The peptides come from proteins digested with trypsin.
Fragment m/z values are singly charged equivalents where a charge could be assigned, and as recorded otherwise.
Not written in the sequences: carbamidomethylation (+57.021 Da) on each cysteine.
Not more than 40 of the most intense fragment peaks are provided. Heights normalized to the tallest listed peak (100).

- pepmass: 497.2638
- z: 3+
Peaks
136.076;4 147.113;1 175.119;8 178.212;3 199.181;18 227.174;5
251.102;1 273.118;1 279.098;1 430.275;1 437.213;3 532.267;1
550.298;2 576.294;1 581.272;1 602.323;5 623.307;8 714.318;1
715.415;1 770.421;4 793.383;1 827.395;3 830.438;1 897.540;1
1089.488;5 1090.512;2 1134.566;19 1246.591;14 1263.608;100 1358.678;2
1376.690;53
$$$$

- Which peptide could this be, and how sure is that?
  IIEANRNEIFDR 99%

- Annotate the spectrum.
  175.12 [y1] | 437.21 [y3] | 550.30 [y4] | 793.38 [y6] | 532.27 [y8^2] | 1134.57 [y9] | 1263.61 [y10] | 1376.69 [y11] | 227.17 [b2] | 273.12 [y2-NH3] | 623.31 [y10-H2O^2] | 1358.68 [y11-H2O] | 199.18 [a2]

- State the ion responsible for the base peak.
  m/z 1263.608 is y10: the last 10 residues (EANRNEIFDR), charge 1+.

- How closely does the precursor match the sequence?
  Expected m/z 497.2634; deviation +0.7 ppm.

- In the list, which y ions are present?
  y1, y3, y4, y6, y8, y9, y10 and y11.

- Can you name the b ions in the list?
  b2.